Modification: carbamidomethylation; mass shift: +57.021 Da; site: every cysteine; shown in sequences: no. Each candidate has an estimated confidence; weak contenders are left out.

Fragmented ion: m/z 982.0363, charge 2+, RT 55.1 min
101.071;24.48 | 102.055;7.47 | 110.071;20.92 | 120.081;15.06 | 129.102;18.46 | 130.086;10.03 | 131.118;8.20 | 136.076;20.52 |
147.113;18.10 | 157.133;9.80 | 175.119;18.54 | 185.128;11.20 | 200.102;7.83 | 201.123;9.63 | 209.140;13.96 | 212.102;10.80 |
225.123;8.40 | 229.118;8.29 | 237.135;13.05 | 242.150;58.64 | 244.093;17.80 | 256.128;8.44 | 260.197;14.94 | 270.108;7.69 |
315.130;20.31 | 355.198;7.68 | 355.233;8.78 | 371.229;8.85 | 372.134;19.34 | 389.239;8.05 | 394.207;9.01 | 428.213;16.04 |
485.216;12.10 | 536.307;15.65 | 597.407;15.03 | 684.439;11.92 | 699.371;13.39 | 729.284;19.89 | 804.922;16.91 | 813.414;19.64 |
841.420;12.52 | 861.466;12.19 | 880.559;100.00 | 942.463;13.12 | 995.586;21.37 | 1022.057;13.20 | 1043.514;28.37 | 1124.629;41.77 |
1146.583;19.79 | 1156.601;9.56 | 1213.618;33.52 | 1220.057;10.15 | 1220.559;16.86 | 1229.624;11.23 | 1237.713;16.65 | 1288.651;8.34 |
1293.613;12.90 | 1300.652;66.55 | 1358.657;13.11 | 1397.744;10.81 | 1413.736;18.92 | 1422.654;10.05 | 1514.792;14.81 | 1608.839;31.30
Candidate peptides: {"LQLPNCIEDPVSPIVLR": 0.99}
Monoisotopic mass: 1962.0608 Da | Explained intensity: 41% | Bonds covered: 10 of 16 | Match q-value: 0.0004 | Observed mass: 1962.058 Da | Residues the ladder does not order: L1-Q2, P4-N5, P10-V11, P13-L16
Peak assignments: imm Q (101.071), imm E (102.055), y1 (175.119), b2-NH3 (225.123), b2 (242.150), b3 (355.233), PNC internal (372.134), LPNC internal (485.216), y5 (597.407), y6 (684.439), y12^2 (699.371), PNCIED internal (729.284), y14^2 (804.922), y15^2 (861.466), y8 (880.559), y9 (995.586), y10 (1124.629), y11 (1237.713), y12 (1397.744), y14 (1608.839)
Likely also present: IAQDLEM[Oxidation]YGINYFEIK [z=2] - y1 (147.113), b2 (185.128), y2 (260.197), y3 (389.239), b4 (428.213), y4 (536.307), y6 (813.414), y9 (1146.583), y10 (1293.613), y11 (1422.654)

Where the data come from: The sample was taken from Homo sapiens. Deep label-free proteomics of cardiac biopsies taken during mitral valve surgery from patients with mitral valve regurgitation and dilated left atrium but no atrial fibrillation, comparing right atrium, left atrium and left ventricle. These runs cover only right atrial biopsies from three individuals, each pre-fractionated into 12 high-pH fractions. Sample conditions: material: right atrium biopsy; clinical group: mitral valve regurgitation; fraction: 3. Digestion: trypsin. Spectra were acquired by HCD fragmentation; the instrument was Q Exactive.